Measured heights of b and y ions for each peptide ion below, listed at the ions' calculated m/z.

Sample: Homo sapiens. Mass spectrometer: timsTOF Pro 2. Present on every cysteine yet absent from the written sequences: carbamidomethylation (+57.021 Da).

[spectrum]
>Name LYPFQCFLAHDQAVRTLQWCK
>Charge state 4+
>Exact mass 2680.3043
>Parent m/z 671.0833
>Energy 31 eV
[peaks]
307.143 38.2 (y2) | 374.207 100.0 (b3) | 418.210 34.1 (y6 2+) |
493.223 28.8 (y3) | 621.281 17.1 (y4) | 645.343 52.9 (y10 2+) |
734.365 41.8 (y5) | 771.386 42.4 (y12 2+) | 796.372 34.7 (b13 2+) |
806.904 55.3 (y13 2+) | 835.413 32.3 (y6) | 936.981 52.9 (y15 2+) |
991.514 64.1 (y7) | 1016.996 54.7 (y16 2+) | 1081.025 75.9 (y17 2+) |
1154.559 70.6 (y18 2+)

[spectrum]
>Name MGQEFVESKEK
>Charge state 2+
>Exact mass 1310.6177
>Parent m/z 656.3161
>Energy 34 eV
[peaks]
317.128 36.9 (b3) | 404.250 46.2 (y3) | 446.170 65.0 (b4) |
491.282 30.6 (y4) | 593.239 60.6 (b5) | 620.325 58.7 (y5) |
692.307 41.3 (b6) | 719.393 100.0 (y6) | 866.462 33.1 (y7) |
995.504 20.6 (y8) | 1036.477 18.1 (b9) | 1165.519 37.5 (b10) |
1180.584 22.5 (y10)

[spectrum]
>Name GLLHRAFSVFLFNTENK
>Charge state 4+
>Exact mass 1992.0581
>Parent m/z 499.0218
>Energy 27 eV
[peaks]
261.156 72.3 (y2) | 324.701 69.0 (b6 2+) | 390.198 57.1 (y3) |
421.256 31.0 (b4) | 433.224 79.9 (y7 2+) | 441.751 52.2 (b8 2+) |
491.285 49.5 (b9 2+) | 564.819 100.0 (b10 2+) | 605.289 81.5 (y5) |
621.361 70.1 (b11 2+) | 752.357 37.0 (y6) | 865.441 42.9 (y7) |
882.494 38.6 (b8) | 981.563 71.2 (b9) | 1128.631 17.4 (b10)

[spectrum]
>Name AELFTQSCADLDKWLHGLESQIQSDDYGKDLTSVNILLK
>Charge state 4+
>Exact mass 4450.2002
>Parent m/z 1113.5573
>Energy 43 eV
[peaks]
562.287 28.4 (b5) | 622.385 35.3 (y11 2+) | 887.556 23.2 (y8) |
889.925 45.8 (b15 2+) | 890.970 43.7 (y16 2+) | 937.408 62.6 (b8) |
958.454 31.6 (b16 2+) | 1000.640 25.8 (y9) | 1115.667 100.0 (y10) |
1119.087 10.5 (y20 2+) | 1215.573 40.0 (b21 2+) | 1240.150 44.7 (y22 2+) |
1243.762 40.5 (y11) | 1268.661 34.2 (y23 2+) | 1336.145 42.6 (b23 2+)

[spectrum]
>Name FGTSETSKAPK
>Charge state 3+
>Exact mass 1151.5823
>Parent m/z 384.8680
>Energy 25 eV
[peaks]
244.166 50.7 (y2) | 424.230 96.3 (y8 2+) | 503.264 84.6 (y10 2+) |
530.330 93.4 (y5) | 631.377 63.2 (y6) | 760.420 100.0 (y7) |
838.394 45.6 (b8) | 847.452 64.7 (y8)

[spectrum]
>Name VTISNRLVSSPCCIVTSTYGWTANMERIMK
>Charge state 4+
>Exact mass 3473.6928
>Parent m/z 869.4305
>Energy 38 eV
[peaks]
201.123 10.7 (b2) | 278.153 14.5 (y2) | 314.207 7.3 (b3) |
336.195 11.3 (b6 2+) | 391.237 7.8 (y3) | 392.737 14.5 (b7 2+) |
401.239 9.2 (b4) | 442.272 14.4 (b8 2+) | 485.788 17.2 (b9 2+) |
496.754 15.4 (y8 2+) | 529.304 21.4 (b10 2+) | 547.278 2.1 (y9 2+) |
547.338 2.6 (y4) | 577.830 10.0 (b11 2+) | 640.318 10.1 (y10 2+) |
657.845 21.6 (b12 2+) | 668.829 16.4 (y11 2+) | 671.383 22.3 (b6) |
676.381 4.9 (y5) | 737.861 38.2 (b13 2+) | 750.360 7.6 (y12 2+) |
784.468 22.9 (b7) | 794.403 26.3 (b14 2+) | 800.884 10.5 (y13 2+) |
807.422 0.9 (y6) | 843.937 8.7 (b15 2+) | 844.400 37.8 (y14 2+) |
883.536 57.4 (b8) | 894.461 8.9 (b16 2+) | 894.924 79.6 (y15 2+) |
921.464 7.3 (y7) | 944.458 100.0 (y16 2+) | 970.568 36.6 (b9) |
988.501 5.0 (b18 2+) | 992.502 13.1 (y8) | 1001.000 63.8 (y17 2+) |
1057.600 67.1 (b10) | 1081.016 29.7 (y18 2+) | 1093.549 24.1 (y9) |
1098.543 10.4 (b20 2+) | 1161.031 28.7 (y19 2+) | 1191.583 11.9 (b21 2+) |
1209.557 49.2 (y20 2+) | 1253.073 6.5 (y21 2+) | 1279.629 5.3 (y10) |
1296.589 4.5 (y22 2+) | 1314.683 12.6 (b12) | 1334.646 0.8 (b24 2+) |
1336.650 7.5 (y11) | 1402.666 4.1 (y24 2+) | 1474.714 7.2 (b13) |
1499.713 2.5 (y12) | 1587.798 4.3 (b14) | 1686.867 1.3 (b15)